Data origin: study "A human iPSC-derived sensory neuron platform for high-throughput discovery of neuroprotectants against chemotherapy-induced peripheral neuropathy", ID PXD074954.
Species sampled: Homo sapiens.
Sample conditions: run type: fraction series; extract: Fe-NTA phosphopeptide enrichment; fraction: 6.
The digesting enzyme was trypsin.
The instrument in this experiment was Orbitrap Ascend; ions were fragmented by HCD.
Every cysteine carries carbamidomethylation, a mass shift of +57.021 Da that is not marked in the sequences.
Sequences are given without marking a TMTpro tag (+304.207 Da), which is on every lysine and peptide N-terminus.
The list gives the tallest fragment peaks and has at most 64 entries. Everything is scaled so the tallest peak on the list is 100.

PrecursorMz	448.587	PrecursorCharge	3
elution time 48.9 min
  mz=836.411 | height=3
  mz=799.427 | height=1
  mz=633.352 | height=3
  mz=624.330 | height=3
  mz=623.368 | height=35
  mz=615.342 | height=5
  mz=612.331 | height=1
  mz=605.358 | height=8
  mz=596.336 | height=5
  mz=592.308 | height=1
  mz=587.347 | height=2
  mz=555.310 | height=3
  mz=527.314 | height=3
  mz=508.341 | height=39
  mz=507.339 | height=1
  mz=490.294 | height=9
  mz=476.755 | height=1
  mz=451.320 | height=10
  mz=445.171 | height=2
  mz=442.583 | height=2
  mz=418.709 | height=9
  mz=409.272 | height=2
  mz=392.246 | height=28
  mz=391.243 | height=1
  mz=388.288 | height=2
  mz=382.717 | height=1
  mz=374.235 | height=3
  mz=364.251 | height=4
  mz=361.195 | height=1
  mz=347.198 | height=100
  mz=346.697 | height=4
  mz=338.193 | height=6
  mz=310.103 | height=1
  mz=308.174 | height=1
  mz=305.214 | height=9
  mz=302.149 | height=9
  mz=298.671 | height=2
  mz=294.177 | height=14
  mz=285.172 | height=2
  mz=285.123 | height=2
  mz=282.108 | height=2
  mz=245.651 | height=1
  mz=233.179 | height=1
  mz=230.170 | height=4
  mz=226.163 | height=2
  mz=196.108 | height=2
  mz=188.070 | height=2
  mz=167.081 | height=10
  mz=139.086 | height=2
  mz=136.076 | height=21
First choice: SPEMSGK - uncertain
Neutral mass: 1342.739 Da
Fragment assignments: y2 = 508.341, b1 = 392.246, y1 = 451.320, intact tag = 305.214, a1 = 364.251, b5 = 836.411, internal-PEMS = 445.171, prec-H2O³⁺ = 442.583, y1²⁺ = 226.163, y6²⁺ = 476.755